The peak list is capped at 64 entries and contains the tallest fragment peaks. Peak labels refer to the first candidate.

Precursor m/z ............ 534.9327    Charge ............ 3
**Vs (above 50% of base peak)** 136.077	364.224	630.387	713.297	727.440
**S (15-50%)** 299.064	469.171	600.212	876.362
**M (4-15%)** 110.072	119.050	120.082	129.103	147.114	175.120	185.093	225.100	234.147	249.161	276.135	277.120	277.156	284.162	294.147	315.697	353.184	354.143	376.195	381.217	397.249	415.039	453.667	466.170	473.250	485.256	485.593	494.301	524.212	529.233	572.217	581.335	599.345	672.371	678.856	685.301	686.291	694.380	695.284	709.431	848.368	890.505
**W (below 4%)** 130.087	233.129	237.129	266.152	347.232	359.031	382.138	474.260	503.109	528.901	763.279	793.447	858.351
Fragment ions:
| m/z | ion |
|---|---|
| 110.072 | imm H |
| 129.103 | y1-H2O |
| 130.087 | y1-NH3 |
| 136.077 | imm Y |
| 147.114 | y1 |
| 185.093 | PS internal |
| 225.100 | b2 |
| 234.147 | y2 |
| 249.161 | LY-CO internal |
| 266.152 | PSV-H2O internal |
| 277.156 | LY internal |
| 284.162 | PSV internal |
| 315.697 | y6^2 |
| 347.232 | y3 |
| 354.143 | b3 |
| 364.224 | y7^2 |
| 381.217 | PPSV internal |
| 382.138 | HED internal |
| 397.249 | PSVL internal |
| 469.171 | b4 |
| 494.301 | PPSVL internal |
| 572.217 | a5 |
| 581.335 | PPSVLS internal |
| 600.212 | b5 |
| 630.387 | y6 |
| 685.301 | a6 |
| 695.284 | b6-H2O |
| 709.431 | y7-H2O |
| 713.297 | b6 |
| 727.440 | y7 |
| 848.368 | a7 |
| 858.351 | b7-H2O |
| 876.362 | b7 |
| 890.505 | y8 |
Sequences that fit:
1. SHEDMLYPPSVLSK: 99%
PTMs: none
Chemical formula: C71H111N17O23S
Calculated mass: 1601.7759 Da
Error: +0.2 ppm
Backbone bonds with an ion: 10 of 13
From protein: Centrosomal protein of 95 kDa (CEP95, Q96GE4)
Residues: 217-230
Taxon: Homo sapiens
Measured neutral mass: 1601.776 Da
Order not shown by the fragments: S1-H2, P9-V11

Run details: Sample origin: Homo sapiens. Digestion: trypsin. How were the ions fragmented? By HCD.